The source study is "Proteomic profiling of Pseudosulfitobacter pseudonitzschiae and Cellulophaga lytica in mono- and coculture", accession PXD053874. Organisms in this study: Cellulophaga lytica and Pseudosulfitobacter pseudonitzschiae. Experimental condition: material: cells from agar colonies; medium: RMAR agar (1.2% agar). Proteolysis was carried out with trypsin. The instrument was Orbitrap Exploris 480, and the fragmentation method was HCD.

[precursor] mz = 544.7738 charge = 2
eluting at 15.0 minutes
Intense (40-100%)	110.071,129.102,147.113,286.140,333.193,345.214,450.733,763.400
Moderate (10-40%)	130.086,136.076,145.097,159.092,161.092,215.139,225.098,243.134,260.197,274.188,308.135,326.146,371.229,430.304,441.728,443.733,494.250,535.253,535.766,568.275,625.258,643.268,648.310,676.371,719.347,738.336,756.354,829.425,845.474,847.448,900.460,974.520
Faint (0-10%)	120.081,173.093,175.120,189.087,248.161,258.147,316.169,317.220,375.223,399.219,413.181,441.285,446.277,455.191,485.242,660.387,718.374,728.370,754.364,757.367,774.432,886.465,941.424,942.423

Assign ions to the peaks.
* 147.113 = y1
* 333.193 = y2
* 446.277 = y3
* 676.371 = y5
* 763.400 = y6
* 900.460 = y7
* 450.733 = y7²⁺
* 494.250 = y8²⁺
* 189.087 = b2
* 326.146 = b3
* 413.181 = b4
* 643.268 = b6
* 756.354 = b7
* 129.102 = y1-H2O
* 130.086 = y1-NH3
* 316.169 = y2-NH3
* 441.728 = y7-H2O²⁺
* 485.242 = y8-H2O²⁺
* 308.135 = b3-H2O
* 625.258 = b6-H2O
* 738.336 = b7-H2O
* 161.092 = a2
* 535.766 = precursor-H2O²⁺
* 215.139 = internal EI-CO
* 225.098 = internal SH
* 243.134 = internal EI
* 455.191 = internal HSTE
* 110.071 = imm. H
* 159.092 = imm. W

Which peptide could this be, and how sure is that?
TSHSTEIWK
Probability: 99%

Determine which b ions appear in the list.
b2, b3, b4, b6 and b7.